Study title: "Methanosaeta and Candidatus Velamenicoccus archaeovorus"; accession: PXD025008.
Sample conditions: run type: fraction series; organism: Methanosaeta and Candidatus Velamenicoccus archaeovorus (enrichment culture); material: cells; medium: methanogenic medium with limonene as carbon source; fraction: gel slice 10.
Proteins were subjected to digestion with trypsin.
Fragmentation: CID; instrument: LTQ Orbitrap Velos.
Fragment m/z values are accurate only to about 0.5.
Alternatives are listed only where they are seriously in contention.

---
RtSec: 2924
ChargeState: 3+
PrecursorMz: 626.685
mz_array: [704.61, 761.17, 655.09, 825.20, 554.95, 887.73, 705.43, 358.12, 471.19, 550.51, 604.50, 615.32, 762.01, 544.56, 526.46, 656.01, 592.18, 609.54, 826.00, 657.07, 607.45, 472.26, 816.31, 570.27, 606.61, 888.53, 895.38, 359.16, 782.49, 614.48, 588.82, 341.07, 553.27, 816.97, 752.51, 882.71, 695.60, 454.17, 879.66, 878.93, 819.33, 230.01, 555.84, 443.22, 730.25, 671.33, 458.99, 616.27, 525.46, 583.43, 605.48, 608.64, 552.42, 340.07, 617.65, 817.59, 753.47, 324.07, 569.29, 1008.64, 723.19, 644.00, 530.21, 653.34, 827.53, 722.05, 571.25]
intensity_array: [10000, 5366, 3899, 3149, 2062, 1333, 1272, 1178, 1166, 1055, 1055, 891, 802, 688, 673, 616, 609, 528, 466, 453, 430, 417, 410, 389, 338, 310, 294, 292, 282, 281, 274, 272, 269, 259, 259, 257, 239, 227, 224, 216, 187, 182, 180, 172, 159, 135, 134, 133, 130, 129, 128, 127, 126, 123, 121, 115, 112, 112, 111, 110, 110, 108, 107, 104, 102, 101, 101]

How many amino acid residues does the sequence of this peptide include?
The peptide is 18 residues long.

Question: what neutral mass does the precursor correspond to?
First m/z − 1.00728, then × 3: 1877.033 Da.

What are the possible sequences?
  NDQIVTVGGIHGTIINVK | high

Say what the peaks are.
y14++: 704.61
y15++: 761.17
y13++: 655.09
y16++: 825.20
y11++: 554.95
b3: 358.12
b4: 471.19
y16+++: 550.51
y12++: 604.50
y10++: 526.46
b4 13C: 472.26
b5: 570.27
b3 13C: 359.16
b3-NH3: 341.07
b5-NH3: 553.27
b16++: 816.97
y17++: 882.71
b4-NH3: 454.17
b5 13C: 571.25

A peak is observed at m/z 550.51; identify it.
The peak at m/z 550.51 is y16+++: the last 16 residues (QIVTVGGIHGTIINVK), charge 3+.